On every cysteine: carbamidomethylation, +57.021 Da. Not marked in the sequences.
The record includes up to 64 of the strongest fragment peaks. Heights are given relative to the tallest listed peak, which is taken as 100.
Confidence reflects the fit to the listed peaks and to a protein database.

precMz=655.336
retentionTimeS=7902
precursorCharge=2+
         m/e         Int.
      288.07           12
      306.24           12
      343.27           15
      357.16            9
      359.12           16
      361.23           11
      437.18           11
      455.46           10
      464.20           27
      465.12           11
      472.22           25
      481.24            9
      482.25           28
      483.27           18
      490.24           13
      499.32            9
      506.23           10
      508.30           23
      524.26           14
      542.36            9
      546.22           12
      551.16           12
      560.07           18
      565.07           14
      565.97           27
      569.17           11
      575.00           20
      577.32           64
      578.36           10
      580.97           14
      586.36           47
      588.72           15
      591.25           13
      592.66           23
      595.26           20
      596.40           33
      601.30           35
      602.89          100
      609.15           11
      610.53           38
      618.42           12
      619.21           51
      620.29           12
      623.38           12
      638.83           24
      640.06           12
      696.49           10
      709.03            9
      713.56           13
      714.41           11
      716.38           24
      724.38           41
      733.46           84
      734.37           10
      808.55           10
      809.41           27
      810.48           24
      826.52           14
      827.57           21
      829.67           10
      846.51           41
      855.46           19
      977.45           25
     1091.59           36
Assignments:
- y4, 464.20
- y5, 577.32
- y6, 724.38
- y7, 855.46
- b5, 586.36
- b6, 733.46
- b7, 846.51
- b8, 977.45
- b9, 1091.59
- b6-NH3, 716.38
- y4 isotope, 465.12
- y5 isotope, 578.36
- b6 isotope, 734.37
Proposed peptide: VNLQMFLMNIS - high
Modifications: none
Elemental formula: C58H96N14O16S2
Monoisotopic mass: 1308.6570 Da
Explained intensity: 32%
Bonds covered: 6 of 10
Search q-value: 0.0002
From protein: Uncharacterized ubiquitin-like protein C800.12c (SPBC800.12c, Q9HGL0)
Residues: 127-137
Neutral mass: 1308.657 Da
Residues the ladder does not order: V1-Q4, I10-S11

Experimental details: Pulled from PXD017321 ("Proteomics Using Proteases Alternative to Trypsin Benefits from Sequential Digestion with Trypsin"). The origin of the sample is Schizosaccharomyces pombe OY26. Spectra from LTQ Orbitrap Elite, fragmentation method CID. Expect fragment mass errors of up to 0.5 m/z.